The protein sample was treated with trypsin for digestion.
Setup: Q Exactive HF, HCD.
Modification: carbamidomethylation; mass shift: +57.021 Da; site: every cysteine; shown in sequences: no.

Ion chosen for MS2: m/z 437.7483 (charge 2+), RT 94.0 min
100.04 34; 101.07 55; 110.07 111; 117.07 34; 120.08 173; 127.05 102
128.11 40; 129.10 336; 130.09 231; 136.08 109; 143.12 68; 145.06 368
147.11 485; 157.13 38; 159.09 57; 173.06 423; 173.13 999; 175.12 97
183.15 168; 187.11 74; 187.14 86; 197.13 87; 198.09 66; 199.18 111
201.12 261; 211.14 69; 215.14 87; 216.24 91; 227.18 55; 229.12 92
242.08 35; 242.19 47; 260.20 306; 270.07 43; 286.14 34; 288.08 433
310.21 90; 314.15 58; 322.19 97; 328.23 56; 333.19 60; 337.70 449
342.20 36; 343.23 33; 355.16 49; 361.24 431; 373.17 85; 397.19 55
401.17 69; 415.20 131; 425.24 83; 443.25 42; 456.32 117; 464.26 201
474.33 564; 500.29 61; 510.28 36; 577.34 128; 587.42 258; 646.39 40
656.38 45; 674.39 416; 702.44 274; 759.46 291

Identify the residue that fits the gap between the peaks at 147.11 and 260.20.
Delta = 113.09; match: leucine or isoleucine (L/I) (residue mass 113.08).

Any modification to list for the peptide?
None.

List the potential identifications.
DLGLSELK (prob. 0.85)

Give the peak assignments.
147.11 → y1
260.20 → y2
759.46 → y7
229.12 → b2
286.14 → b3
129.10 → y1-H2O
130.09 → y1-NH3
242.19 → y2-H2O
201.12 → a2